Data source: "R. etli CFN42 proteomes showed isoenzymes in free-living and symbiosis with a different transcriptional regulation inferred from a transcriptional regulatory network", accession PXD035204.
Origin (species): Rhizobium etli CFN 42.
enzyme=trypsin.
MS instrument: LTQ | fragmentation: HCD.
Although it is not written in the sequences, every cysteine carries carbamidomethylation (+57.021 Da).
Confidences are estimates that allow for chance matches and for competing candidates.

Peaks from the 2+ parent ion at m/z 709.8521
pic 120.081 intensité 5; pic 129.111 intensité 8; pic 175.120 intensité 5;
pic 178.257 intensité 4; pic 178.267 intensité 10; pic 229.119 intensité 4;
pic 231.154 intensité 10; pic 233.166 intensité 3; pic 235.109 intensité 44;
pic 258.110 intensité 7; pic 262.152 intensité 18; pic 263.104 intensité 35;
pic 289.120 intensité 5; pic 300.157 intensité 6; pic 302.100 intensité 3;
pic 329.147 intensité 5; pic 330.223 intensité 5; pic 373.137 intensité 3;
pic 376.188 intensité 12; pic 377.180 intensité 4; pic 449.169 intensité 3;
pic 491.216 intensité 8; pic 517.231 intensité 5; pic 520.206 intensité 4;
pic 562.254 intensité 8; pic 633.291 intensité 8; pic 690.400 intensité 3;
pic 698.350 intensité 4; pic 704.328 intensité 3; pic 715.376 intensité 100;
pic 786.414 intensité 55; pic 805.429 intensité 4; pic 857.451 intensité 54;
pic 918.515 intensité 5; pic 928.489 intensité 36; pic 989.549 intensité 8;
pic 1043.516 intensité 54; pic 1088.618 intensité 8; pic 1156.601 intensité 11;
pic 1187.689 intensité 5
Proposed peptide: DFLDAAAPLQDSR, probability 99%
Modifications: none
Molecular formula: C61H95N17O22
Calculated monoisotopic mass: 1417.6838 Da
Mass error: +4.1 ppm
Share of listed intensity explained: 83%
Backbone bonds with an ion: 9 of 12
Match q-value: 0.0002
Species: Rhizobium etli
Precursor neutral mass: 1417.690 Da
Residues the ladder does not order: D1-F2, P8-Q10
Ions assigned:
715.376 → y6
786.414 → y7
857.451 → y8
1043.516 → y10
235.109 → a2
928.489 → y9
263.104 → b2
262.152 → y2
376.188 → b3
1156.601 → y11
491.216 → b4
633.291 → b6
562.254 → b5
258.110 → int(DAA)
300.157 → int(LDA)
329.147 → int(DAAA)
175.120 → y1
120.081 → imm(F)
698.350 → y6-NH3
377.180 → y3
229.119 → int(LD)
704.328 → b7